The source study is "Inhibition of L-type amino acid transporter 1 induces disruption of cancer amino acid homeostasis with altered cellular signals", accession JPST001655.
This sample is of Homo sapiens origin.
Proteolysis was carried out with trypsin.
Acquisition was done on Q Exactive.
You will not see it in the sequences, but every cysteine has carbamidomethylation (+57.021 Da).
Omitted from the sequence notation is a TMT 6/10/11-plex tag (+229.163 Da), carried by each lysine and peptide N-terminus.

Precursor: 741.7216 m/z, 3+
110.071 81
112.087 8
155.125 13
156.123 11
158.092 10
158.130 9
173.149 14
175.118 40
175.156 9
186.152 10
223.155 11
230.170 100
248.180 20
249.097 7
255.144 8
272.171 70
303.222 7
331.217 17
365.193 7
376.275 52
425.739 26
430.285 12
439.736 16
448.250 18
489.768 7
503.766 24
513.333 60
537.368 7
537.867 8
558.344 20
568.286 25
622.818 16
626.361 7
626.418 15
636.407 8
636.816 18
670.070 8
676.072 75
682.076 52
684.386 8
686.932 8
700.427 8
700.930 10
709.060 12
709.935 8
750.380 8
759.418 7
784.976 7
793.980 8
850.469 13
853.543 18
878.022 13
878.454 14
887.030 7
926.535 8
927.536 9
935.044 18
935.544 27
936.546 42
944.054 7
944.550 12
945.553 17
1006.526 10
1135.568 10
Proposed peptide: TVQGS[Phospho]GHQEHINIHK (high)
Modifications: phosphorylation on S5
Formula: C87[13C]8H154N27[15N]2O30P
Calculated mass: 2222.1363 Da
Precursor mass error: +3.0 ppm
Explained intensity: 42%
Cleavages seen: 7 of 14
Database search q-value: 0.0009
Protein: Src substrate cortactin (CTTN, Q14247)
Residues: 43-57
Measured neutral mass: 2222.143 Da
Order not shown by the fragments: G4-H10, I11-N12
Fragment ions:
mz,ion
110.07,imm H
230.17,intact tag
303.22,a_1
331.22,b_1
365.19,internal HIN
376.28,y_1
430.29,b_2
439.74,b_7-H3PO4 2+
503.77,b_8-H3PO4 2+
513.33,y_2
558.34,b_3
568.29,b_9-H3PO4 2+
626.42,y_3
636.82,b_10-H3PO4 2+
684.39,b_5-H3PO4
709.06,p-H3PO4 3+
750.38,b_12-H3PO4 2+
853.54,y_5
1006.53,b_8-H3PO4
1135.57,b_9-H3PO4